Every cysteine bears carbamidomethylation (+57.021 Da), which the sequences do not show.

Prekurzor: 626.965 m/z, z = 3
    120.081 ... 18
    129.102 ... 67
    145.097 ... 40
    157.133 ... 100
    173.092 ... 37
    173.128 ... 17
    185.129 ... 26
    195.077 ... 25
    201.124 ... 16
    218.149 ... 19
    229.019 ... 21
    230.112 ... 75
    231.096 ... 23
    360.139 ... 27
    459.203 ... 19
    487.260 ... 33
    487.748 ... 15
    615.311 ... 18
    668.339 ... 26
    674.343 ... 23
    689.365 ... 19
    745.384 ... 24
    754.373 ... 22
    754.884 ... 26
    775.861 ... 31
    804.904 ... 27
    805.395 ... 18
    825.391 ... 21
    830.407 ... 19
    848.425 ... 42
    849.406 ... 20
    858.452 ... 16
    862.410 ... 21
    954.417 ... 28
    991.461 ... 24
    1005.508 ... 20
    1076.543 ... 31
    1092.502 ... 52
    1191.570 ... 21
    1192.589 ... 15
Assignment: TQVTEEVTEEEEKEAK
Posterior probability: 90%
Theoretical neutral mass: 1877.8742 Da
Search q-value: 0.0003
Source protein: Neurofilament heavy polypeptide (NEFH, P12036)
Protein positions: 464-479
Taxon: Homo sapiens
Precursor neutral mass: 1877.873 Da
Identified fragments:
129.102 y1-H2O+
201.124 y2-NH3+
218.149 y2+
230.112 b2+
360.139 int. TEE
775.861 y13++
825.391 y14++
862.410 y7+
991.461 y8+
1092.502 y9+
1191.570 y10+

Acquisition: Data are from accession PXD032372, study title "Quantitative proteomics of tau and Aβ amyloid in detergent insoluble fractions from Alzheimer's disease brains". The sample originates from Homo sapiens. Conditions of this sample: material: frontal cortex; clinical group: Alzheimer's disease. enzyme=trypsin. Fragmentation: HCD; instrument: Orbitrap Eclipse.